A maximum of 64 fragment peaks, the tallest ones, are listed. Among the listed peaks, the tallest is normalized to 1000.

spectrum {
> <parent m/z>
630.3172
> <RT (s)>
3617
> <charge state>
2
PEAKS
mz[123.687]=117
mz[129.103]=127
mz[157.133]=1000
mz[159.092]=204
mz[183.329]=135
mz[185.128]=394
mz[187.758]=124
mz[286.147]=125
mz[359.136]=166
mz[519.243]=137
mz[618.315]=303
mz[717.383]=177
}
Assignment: ALGDWVVNEEK - 0.90
Chemical formula: C56H86N14O19; Error: +0.4 ppm; Explained intensity: 83%; Protein match: Alpha-galactosidase (aga, A0A0H2URQ6); Protein positions: 373-383; Protein's organism: Streptococcus pneumoniae; Order not shown by the fragments: A1-L2, G3-W5, N8-K11
Fragment matches: [(129.103, "y1-H2O+"), (157.133, "a2+"), (159.092, "Imm-W"), (185.128, "b2+"), (359.136, "internal GDW"), (519.243, "y4+"), (618.315, "y5+"), (717.383, "y6+")]

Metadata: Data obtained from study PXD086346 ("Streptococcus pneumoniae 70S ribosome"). Derived from Streptococcus pneumoniae TIGR4. Sample conditions: strain: TIGR4; material: purified 70S ribosome; genotype: wild type; extract: in-gel trypsin digest, three gel slices. The proteins were cleaved with trypsin. The instrument in this experiment was Q Exactive HF.